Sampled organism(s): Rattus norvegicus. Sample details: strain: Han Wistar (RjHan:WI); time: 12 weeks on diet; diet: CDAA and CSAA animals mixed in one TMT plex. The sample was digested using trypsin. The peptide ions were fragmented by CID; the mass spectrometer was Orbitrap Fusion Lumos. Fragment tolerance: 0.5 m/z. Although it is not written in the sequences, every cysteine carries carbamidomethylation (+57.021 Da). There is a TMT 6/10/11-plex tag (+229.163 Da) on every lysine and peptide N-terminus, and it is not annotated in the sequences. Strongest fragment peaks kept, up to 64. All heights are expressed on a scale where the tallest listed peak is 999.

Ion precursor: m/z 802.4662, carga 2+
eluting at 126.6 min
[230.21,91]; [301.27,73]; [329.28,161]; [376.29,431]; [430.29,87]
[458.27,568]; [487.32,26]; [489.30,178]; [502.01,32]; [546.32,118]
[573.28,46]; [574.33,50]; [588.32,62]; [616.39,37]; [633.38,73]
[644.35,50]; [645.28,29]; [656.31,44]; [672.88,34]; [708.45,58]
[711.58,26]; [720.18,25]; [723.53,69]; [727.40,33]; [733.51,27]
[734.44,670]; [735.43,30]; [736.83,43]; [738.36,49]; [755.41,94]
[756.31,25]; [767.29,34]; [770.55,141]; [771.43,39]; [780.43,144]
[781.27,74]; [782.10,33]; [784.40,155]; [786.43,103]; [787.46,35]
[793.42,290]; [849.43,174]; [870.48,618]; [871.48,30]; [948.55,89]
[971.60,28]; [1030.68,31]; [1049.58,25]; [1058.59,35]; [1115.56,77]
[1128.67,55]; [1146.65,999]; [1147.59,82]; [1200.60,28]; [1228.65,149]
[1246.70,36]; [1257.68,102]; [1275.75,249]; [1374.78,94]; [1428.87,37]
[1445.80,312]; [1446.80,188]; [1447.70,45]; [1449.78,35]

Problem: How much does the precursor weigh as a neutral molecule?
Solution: That works out to 1602.918 Da: (m/z − 1.00728) × 2.

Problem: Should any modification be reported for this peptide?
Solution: None to report.

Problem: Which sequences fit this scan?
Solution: VEPTVDTSGIK
Confidence: confident, 99%
Other possibilities: none close

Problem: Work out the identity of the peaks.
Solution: 376.29 y1 | 489.30 y2 | 546.32 y3 | 633.38 y4 | 734.44 y5 | 849.43 y6 | 948.55 y7 | 1049.58 y8 | 1146.65 y9 | 1275.75 y10 | 329.28 b1 | 458.27 b2 | 656.31 b4 | 755.41 b5 | 870.48 b6 | 971.60 b7 | 1058.59 b8 | 1115.56 b9 | 1228.65 b10 | 616.39 y4-NH3 | 1128.67 y9-H2O | 1257.68 y10-H2O | 301.27 a1 | 430.29 a2 | 727.40 a5 | 793.42 precursor-H2O 2+ | 735.43 y5 iso1 | 756.31 b5 iso1 | 871.48 b6 iso1 | 1147.59 y9 iso1

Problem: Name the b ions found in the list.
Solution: b1, b2, b4, b5, b6, b7, b8, b9 and b10.